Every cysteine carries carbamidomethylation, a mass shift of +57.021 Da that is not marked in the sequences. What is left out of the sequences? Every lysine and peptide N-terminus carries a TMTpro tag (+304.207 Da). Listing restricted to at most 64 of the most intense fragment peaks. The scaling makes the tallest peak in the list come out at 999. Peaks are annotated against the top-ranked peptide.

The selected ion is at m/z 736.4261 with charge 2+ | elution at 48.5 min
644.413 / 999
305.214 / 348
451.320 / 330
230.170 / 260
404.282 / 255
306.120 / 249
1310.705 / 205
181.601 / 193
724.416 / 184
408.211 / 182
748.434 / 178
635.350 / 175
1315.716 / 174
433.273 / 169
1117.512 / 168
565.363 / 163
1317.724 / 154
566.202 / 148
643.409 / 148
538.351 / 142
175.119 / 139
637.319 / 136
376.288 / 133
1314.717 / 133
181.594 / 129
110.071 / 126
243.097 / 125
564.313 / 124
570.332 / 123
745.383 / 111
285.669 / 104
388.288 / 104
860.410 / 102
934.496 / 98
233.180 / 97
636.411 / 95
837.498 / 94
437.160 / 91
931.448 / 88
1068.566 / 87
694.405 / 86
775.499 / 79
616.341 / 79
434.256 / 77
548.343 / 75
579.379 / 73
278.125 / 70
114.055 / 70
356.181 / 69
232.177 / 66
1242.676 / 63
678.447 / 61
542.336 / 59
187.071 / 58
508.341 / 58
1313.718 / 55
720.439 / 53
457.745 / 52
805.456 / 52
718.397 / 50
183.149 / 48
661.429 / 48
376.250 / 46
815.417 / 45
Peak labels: 451.32: y1 +K, 538.35: y2 +S, 724.42: y4 +GE, 837.50: y5 +L, 1068.57: y7 +CA, 404.28: b1 +V, 564.31: b2 +C, 635.35: b3 +A, 748.43: b4 +L, 805.46: b5 +G, 934.50: b6 +E, 376.29: a1, 720.44: a4, 305.21: intact tag
Best match: VCALGESK
Reliability: very strong
Molecular formula: C51[13C]14H112N12[15N]4O19S
Calculated mass: 1470.8361 Da
Cleavages seen: 7 of 7
Protein match: WD repeat-containing protein 1 (Wdr1, O88342)
Location: 224-231
Organism: Mus musculus
Measured neutral mass: 1470.838 Da
Order not fixed by the main ion series: none

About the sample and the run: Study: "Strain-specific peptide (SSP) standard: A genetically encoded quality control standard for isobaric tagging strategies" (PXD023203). The analysed material came from Mus musculus. Proteins were subjected to digestion with trypsin. How were the spectra acquired? On Orbitrap Eclipse, using HCD.